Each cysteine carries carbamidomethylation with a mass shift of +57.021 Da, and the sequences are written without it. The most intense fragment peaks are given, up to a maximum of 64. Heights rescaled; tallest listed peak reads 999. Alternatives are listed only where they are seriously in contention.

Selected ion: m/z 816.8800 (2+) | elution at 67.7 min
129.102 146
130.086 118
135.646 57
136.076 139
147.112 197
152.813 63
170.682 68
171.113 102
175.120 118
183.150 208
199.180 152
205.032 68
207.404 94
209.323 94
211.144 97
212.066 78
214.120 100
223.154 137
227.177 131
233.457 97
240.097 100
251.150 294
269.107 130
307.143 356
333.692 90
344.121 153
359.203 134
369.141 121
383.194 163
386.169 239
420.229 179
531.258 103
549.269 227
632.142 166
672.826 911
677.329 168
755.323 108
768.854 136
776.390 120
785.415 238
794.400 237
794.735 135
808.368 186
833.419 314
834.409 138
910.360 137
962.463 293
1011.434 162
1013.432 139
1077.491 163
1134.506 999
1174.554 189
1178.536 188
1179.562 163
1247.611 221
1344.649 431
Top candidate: SSNPLGDEGVQELCK, 0.99
Precursor mass error: -0.4 ppm; Explained intensity: 58%; Bond coverage: 12 of 14; Protein: Ribonuclease inhibitor (Rnh1, Q91VI7); Residues: 344-358; Organism: Mus musculus; Stretches of unproven order: S1-N3
Fragment matches: 147.112 y1, 307.143 y2, 420.229 y3, 549.269 y4, 677.329 y5, 776.390 y6, 833.419 y7, 962.463 y8, 1077.491 y9, 1134.506 y10, 1247.611 y11, 1344.649 y12, 672.826 y12^2+, 386.169 b4, 129.102 y1-18, 130.086 y1-17, 531.258 y4-18, 369.141 b4-17, 808.368 precursor-17^2+, 171.113 internal-LG, 183.150 internal-PL-28, 211.144 internal-PL, 383.194 internal-PLGD

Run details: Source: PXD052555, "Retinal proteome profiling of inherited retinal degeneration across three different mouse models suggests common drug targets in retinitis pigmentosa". The sample under study is from Mus musculus. Conditions of this sample: material: retina; genotype: Pde6b rd10 homozygous; health: retinitis pigmentosa model; time: postnatal day 38; setting: dark rearing to postnatal day 28, then cyclic light rearing for 9 days; sex: male. The peptides result from digestion with trypsin. Spectra were acquired by HCD fragmentation; the instrument was Q Exactive.